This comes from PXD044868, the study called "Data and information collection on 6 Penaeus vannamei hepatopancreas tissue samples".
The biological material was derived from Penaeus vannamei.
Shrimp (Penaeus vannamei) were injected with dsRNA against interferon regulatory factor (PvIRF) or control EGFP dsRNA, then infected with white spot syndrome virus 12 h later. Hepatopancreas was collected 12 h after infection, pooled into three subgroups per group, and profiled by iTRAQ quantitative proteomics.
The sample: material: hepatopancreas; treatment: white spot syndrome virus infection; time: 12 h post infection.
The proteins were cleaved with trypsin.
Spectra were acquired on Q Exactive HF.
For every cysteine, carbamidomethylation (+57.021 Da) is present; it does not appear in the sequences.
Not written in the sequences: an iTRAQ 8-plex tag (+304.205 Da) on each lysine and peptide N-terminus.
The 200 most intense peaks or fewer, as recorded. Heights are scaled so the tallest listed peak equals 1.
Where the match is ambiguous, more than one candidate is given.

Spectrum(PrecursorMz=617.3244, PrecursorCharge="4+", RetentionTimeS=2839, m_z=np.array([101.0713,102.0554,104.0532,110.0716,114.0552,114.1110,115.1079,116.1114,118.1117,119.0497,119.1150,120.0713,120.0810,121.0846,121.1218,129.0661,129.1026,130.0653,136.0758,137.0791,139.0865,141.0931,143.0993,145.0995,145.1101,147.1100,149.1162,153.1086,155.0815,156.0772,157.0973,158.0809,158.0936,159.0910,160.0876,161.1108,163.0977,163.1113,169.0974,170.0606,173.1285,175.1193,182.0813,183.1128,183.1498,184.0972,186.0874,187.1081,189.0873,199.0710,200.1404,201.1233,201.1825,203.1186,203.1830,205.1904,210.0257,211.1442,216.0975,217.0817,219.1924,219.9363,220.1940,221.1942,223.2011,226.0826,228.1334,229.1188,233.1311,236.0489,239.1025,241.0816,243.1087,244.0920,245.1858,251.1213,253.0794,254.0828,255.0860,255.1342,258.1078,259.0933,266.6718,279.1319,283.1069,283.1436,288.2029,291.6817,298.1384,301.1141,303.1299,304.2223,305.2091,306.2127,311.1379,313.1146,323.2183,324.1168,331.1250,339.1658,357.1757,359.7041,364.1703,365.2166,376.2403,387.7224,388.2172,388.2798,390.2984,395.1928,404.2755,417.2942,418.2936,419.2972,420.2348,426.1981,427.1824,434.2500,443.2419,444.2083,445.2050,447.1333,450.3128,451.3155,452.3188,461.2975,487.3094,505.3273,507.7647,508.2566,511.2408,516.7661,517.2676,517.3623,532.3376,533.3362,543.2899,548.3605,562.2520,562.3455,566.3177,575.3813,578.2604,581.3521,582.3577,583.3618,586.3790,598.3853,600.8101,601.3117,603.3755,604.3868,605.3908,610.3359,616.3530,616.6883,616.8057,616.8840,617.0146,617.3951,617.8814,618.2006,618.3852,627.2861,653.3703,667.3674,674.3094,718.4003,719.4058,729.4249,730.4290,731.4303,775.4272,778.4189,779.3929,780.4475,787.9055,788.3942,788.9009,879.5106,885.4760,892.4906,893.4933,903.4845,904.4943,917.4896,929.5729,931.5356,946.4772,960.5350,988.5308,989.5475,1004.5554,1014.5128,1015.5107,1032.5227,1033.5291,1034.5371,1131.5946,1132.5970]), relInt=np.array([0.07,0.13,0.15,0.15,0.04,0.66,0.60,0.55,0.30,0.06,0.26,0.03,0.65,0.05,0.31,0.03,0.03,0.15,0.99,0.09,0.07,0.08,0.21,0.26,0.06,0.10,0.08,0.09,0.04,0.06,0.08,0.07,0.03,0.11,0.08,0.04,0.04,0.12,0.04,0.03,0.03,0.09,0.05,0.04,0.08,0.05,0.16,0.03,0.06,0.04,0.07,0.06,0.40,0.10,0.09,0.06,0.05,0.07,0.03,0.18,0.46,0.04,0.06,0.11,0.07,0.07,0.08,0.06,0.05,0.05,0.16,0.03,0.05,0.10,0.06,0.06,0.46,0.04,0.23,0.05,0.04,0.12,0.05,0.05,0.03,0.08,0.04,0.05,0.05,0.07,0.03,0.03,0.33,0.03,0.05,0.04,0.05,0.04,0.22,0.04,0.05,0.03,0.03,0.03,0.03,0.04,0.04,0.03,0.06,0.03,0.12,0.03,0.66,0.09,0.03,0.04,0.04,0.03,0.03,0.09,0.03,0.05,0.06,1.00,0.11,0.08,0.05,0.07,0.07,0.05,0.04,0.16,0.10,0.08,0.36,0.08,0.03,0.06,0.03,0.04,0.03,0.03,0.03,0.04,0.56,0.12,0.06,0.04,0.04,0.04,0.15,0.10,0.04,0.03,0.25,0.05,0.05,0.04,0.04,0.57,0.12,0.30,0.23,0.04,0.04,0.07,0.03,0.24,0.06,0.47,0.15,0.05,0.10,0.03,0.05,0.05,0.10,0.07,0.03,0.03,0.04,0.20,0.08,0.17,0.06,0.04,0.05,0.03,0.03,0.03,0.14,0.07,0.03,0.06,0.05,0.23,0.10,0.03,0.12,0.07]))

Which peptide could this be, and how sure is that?
INADGQEVSENLYFMK
Confidence: 0.99

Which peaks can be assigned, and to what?
101.0713  immonium Q
102.0554  immonium E
104.0532  immonium M
114.1110  tag reporter
115.1079  tag reporter
116.1114  tag reporter
118.1117  tag reporter
119.1150  tag reporter
121.1218  tag reporter
136.0758  immonium Y
137.0791  immonium Y+i
158.0936  internal NA-CO
169.0974  internal VS-H2O
186.0874  internal NA
187.1081  internal VS
189.0873  internal SE-CO
199.0710  internal SE-H2O
200.1404  internal NL-CO
201.1233  internal EV-CO
216.0975  internal EN-CO
217.0817  internal SE
226.0826  internal EN-H2O
228.1334  internal NL
229.1188  internal EV
244.0920  internal EN
258.1078  internal QE
283.1436  internal YF-CO
291.6817  y2^2
301.1141  internal NAD
305.2091  whole tag
306.2127  whole tag+i
311.1379  internal YF
313.1146  internal SEN-H2O
331.1250  internal SEN
339.1658  internal QEV-H2O
357.1757  internal QEV
365.2166  y3^2
390.2984  a1
418.2936  b1
419.2972  b1+i
444.2083  internal QEVS
451.3155  y1
452.3188  y1+i
532.3376  b2
533.3362  b2+i
575.3813  a3
582.3577  y2
583.3618  y2+i
603.3755  b3
718.4003  b4
719.4058  b4+i
729.4249  y3
730.4290  y3+i
731.4303  y3+2i
775.4272  b5
885.4760  b6-H2O
892.4906  y4
893.4933  y4+i
903.4845  b6
904.4943  b6+i
1014.5128  b7-H2O
1015.5107  b7-H2O+i
1032.5227  b7
1033.5291  b7+i
1034.5371  b7+2i
1131.5946  b8
1132.5970  b8+i